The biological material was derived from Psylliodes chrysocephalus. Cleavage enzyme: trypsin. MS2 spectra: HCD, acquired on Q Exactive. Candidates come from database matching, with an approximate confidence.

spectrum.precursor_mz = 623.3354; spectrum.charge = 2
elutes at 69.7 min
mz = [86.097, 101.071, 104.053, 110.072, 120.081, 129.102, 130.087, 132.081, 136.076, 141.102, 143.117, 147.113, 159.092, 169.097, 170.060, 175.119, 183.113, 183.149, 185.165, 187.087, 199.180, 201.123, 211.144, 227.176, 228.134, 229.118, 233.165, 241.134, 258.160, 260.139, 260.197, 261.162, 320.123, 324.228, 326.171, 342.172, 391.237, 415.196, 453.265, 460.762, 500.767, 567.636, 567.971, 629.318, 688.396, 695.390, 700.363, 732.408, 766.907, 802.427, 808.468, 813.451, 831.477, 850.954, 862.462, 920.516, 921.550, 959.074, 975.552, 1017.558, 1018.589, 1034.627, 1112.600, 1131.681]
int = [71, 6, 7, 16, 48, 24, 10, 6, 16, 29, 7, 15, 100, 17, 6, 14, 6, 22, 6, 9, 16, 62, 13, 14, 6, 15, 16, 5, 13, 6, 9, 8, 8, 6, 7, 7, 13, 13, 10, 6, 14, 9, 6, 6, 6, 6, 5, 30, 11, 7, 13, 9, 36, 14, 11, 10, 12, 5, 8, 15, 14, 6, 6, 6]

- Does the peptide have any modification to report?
  No, there is none to report.

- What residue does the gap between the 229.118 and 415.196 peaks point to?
  The distance between the peaks is 186.078, which fits the residue mass of tryptophan (W), 186.079.

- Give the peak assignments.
  y1 = 147.113 | y2 = 260.197 | y3 = 391.237 | y6 = 732.408 | y7 = 831.477 | y8 = 1017.558 | b2 = 229.118 | b3 = 415.196 | y1-H2O = 129.102 | y1-NH3 = 130.087 | y8-NH3²⁺ = 500.767 | a2 = 201.123 | int. NI = 228.134 | Imm-L/I = 86.097 | Imm-M = 104.053 | Imm-W = 159.092

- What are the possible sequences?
  DLWVNNIMLK (prob. 0.99)

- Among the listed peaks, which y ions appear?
  y1, y2, y3, y6, y7 and y8.

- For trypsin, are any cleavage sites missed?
  No.

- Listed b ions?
  b2 and b3.

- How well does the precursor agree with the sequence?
  Error in ppm: -2.0 (calculated m/z 623.3366).